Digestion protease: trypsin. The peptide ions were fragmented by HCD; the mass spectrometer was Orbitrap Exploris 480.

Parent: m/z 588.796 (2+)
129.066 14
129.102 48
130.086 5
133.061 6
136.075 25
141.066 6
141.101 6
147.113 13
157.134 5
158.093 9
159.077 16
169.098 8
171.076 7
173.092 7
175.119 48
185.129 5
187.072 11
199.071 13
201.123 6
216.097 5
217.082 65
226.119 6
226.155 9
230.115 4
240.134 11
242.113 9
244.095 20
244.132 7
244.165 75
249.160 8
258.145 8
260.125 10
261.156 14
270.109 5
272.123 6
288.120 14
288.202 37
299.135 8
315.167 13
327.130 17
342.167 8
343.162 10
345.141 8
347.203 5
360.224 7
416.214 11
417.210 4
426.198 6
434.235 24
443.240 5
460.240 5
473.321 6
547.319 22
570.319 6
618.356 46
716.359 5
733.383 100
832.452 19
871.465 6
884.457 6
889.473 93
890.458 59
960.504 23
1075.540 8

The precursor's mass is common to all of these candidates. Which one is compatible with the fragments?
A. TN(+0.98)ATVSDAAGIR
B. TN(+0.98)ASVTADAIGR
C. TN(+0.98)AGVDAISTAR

C, namely TN(+0.98)AGVDAISTAR.

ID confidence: firm
Annotation:
ion	m/z
AG internal	129.066
AI-CO internal	157.134
y1-NH3	158.093
N(+0.98)A-CO internal	159.077
TA internal	173.092
y1	175.119
AI internal	185.129
N(+0.98)A internal	187.072
b2-H2O	199.071
IS internal	201.123
b2	217.082
a3	260.125
b3-H2O	270.109
GVD internal	272.123
b3	288.120
b4-H2O	327.130
N(+0.98)AGV internal	343.162
b4	345.141
y3	347.203
y4-NH3	417.210
b5-H2O	426.198
y4	434.235
y5	547.319
y6	618.356
y7-NH3	716.359
y7	733.383
y8	832.452
y9-H2O	871.465
y9	889.473
y10	960.504
y11	1075.540